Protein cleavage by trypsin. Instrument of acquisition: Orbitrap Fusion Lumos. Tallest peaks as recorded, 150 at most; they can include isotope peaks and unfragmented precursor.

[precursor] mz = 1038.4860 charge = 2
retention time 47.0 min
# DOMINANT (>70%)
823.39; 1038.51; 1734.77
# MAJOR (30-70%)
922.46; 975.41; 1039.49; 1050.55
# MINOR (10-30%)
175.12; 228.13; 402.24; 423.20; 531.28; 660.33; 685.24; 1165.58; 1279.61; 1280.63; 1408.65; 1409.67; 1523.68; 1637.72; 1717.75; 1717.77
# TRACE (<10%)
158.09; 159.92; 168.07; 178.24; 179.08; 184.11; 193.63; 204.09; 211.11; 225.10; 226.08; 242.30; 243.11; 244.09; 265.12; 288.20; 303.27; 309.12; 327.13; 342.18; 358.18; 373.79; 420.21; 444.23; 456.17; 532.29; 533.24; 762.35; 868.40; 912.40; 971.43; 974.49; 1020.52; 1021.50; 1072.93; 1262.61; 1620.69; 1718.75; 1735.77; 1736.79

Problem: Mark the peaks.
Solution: 175.12 [y1], 288.20 [y2], 402.24 [y3], 531.28 [y4], 660.33 [y5], 823.39 [y6], 922.46 [y7], 1050.55 [y8], 1165.58 [y9], 1279.61 [y10], 1408.65 [y11], 1523.68 [y12], 762.35 [y12(2+)], 1637.72 [y13], 1734.77 [y14], 228.13 [b2], 342.18 [b3], 158.09 [y1-17], 1262.61 [y10-17], 1620.69 [y13-17], 1717.77 [y14-17], 211.11 [b2-17], 226.08 [internal EN-18], 243.11 [internal QN], 244.09 [internal EN], 327.13 [internal PND], 456.17 [internal PNDE], 685.24 [internal PNDEND], 532.29 [y4 iso1], 1735.77 [y14 iso1], 1736.79 [y14 iso2]

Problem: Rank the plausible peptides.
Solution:
  VQNPNDENDKVYEENLR (confidence 99%)